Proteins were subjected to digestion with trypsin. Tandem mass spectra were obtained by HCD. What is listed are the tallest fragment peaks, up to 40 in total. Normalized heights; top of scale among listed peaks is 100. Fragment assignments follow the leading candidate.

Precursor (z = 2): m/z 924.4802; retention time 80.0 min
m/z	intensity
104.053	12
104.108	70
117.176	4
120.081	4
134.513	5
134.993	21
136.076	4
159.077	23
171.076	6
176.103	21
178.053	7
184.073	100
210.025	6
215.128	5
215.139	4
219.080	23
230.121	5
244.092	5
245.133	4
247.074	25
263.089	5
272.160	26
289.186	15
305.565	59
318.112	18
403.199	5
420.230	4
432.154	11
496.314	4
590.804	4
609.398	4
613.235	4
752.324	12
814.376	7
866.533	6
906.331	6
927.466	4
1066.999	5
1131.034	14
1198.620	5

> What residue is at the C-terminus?
Residue: arginine (R).

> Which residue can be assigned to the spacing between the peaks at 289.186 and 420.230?
Gap: 131.044 | Match: methionine (M) | Residue mass: 131.040

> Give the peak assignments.
- y(1) +R(cit), 176.10
- y(2) +L, 289.19
- y(3) +M, 420.23
- b(2) +DM, 247.07
- b(3) +A, 318.11
- b(4) +N, 432.15
- b(8), 814.38
- b(9) +L, 927.47
- b(12) +LSA, 1198.62
- y(1)-NH3, 159.08
- y(2)-NH3, 272.16
- y(3)-NH3, 403.20
- b(6)-NH3, 613.24
- a(2), 219.08
- int. PTALL, 496.31
- int. PTALLL, 609.40
- imm M, 104.05

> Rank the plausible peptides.
DMANPTALLLSAVMMLR(cit)
Match probability: 90%
Next best: -

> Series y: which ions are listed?
y1, y2 and y3.